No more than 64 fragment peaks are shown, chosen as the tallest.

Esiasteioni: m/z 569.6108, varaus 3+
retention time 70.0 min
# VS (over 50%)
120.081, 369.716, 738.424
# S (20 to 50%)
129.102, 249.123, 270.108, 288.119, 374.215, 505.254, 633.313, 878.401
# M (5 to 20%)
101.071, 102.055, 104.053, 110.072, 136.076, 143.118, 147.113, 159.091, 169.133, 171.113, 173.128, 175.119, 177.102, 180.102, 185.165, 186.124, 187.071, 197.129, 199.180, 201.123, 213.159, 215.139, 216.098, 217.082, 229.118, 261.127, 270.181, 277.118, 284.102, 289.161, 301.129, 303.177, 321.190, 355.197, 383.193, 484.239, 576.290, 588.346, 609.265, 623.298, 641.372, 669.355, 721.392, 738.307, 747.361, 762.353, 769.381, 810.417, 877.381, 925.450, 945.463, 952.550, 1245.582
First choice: FEGKPASLDEGAMAGAR (confident)
Modified residues: none | Error: +0.7 ppm | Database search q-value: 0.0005 | Source protein: IQ motif and SEC7 domain-containing protein 2 (IQSEC2, Q5JU85) | Protein's organism: Homo sapiens | Residues whose order the peaks leave open: F1-E2, G3-K4, P5-L8, G15-A16
Labelled peaks: 102.06 -> immonium E; 104.05 -> immonium M; 120.08 -> immonium F; 175.12 -> y1+; 249.12 -> a2+; 277.12 -> b2+; 303.18 -> y3+; 374.22 -> y4+; 484.24 -> int PASLD; 505.25 -> y5+; 576.29 -> y6+; 623.30 -> y13++; 633.31 -> y7+; 762.35 -> y8+; 877.38 -> y9+; 945.46 -> b9+; 1245.58 -> y13+

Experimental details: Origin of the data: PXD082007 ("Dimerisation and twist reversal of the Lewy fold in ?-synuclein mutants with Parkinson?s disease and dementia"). This one is from Homo sapiens. Sample details: material: brain; extract: sarkosyl-insoluble fraction; clinical group: Parkinson's disease; method: label-free LC-MS/MS, Q Exactive Plus. Proteolysis was carried out with trypsin. MS/MS fragmentation: HCD.